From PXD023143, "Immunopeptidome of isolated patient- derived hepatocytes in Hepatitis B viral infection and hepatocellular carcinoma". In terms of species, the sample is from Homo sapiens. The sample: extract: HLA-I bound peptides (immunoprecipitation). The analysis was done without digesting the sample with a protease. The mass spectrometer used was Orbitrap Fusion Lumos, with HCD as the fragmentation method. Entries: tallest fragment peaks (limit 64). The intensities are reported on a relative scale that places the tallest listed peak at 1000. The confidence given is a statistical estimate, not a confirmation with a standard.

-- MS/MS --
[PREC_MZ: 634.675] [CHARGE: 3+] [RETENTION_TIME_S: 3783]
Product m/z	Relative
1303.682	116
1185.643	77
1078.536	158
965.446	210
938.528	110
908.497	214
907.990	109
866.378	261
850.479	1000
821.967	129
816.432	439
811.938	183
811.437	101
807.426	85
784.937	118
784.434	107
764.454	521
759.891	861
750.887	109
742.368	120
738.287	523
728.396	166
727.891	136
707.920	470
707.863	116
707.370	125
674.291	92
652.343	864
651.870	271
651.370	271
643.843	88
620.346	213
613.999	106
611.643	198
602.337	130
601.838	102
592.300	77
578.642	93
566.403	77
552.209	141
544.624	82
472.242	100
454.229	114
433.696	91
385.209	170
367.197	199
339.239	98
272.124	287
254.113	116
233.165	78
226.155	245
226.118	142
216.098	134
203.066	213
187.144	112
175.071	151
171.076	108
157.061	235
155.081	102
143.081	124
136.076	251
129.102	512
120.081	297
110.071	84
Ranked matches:
1. SDGDLIVPARRIQAEYV (0.99)
Molecular formula: C83H136N24O27 | Monoisotopic mass: 1901.0007 Da | Share of listed intensity explained: 28% | Source protein: Methylmalonic aciduria type A protein, mitochondrial (MMAA, Q8IVH4) | Protein's organism: Homo sapiens | Stretches of unproven order: P8-E15, Y16-V17
Explained peaks:
  850.479 y15++
  764.454 y13++
  651.370 y11++
  651.870 y11++ M+1
  136.076 Imm-Y
  908.497 y16++ M+1
  203.066 b2
  811.938 b15++ M+1
  175.071 a2
  602.337 y10++ M+1
  821.967 y14++
  907.990 y16++
  601.838 y10++
  811.437 b15++
  1185.643 y10-NH3